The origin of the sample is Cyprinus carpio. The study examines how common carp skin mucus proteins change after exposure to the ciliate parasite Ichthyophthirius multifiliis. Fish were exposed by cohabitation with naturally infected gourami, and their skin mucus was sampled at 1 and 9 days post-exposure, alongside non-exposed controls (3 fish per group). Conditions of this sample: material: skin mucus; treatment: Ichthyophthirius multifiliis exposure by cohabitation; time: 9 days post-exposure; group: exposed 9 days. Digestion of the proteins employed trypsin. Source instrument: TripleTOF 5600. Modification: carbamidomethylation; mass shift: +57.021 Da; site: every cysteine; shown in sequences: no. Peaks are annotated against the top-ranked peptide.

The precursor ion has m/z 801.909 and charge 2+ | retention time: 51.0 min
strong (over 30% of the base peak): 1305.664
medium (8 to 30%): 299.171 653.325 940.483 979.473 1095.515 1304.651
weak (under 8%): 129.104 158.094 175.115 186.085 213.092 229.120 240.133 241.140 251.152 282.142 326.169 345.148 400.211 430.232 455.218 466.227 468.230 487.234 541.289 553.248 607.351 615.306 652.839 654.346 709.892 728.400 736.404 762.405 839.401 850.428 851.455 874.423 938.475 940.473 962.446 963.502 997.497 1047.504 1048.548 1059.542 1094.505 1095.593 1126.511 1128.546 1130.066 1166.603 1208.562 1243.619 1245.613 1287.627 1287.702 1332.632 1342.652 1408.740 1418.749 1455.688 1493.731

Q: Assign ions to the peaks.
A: {"175.115": "y1", "607.351": "y5", "736.404": "y6", "850.428": "y7", "979.473": "y8", "1094.505": "y9", "1304.651": "y11", "652.839": "y11²⁺", "186.085": "b2", "299.171": "b3", "962.446": "y8-NH3", "1287.627": "y11-NH3", "282.142": "b3-NH3", "158.094": "a2", "326.169": "internal PLD"}

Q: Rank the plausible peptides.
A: NAIPLDENEGIYVR 0.99

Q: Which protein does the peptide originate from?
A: Major vault protein (A0A8C1TY71), residues 400 to 413; the same sequence is also encoded elsewhere (other genes: 12).

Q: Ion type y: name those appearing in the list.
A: y1, y5, y6, y7, y8, y9 and y11.

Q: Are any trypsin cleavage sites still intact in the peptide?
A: No missed sites.